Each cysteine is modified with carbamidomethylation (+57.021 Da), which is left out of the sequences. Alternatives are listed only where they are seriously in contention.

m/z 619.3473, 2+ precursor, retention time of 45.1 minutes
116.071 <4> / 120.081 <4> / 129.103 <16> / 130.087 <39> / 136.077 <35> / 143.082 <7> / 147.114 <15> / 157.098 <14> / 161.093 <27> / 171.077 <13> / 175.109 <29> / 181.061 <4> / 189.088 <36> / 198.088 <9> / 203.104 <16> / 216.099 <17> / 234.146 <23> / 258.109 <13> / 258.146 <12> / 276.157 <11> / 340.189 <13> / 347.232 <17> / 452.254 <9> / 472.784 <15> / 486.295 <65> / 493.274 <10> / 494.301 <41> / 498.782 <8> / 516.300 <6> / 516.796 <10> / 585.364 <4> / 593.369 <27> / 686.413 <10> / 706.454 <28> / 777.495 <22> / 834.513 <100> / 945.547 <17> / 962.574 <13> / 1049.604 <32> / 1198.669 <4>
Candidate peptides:
#1 TSSQGALVFLSK 99%
Molecular formula: C55H92N14O18; Monoisotopic mass: 1236.6714 Da; Error: +7.0 ppm; Matched intensity: 68%; Protein: FMR1-interacting protein NUFIP2 (NUFIP2, Q7Z417); Order not shown by the fragments: T1-S2
Peak assignments: y1 at 147.114 | y2 at 234.146 | y3 at 347.232 | y4 at 494.301 | y5 at 593.369 | y6 at 706.454 | y7 at 777.495 | y8 at 834.513 | y9 at 962.574 | y10 at 1049.604 | b2 at 189.088 | y1-H2O at 129.103 | y1-NH3 at 130.087 | y9-NH3 at 945.547 | y9-H2O++ at 472.784 | y10-H2O++ at 516.300 | y10-NH3++ at 516.796 | b2-H2O at 171.077 | b3-H2O at 258.109 | a2 at 161.093 | int SQ-H2O at 198.088 | int SQ at 216.099 | immonium F at 120.081

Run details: Species sampled: Homo sapiens. Peptide fragmentation: HCD.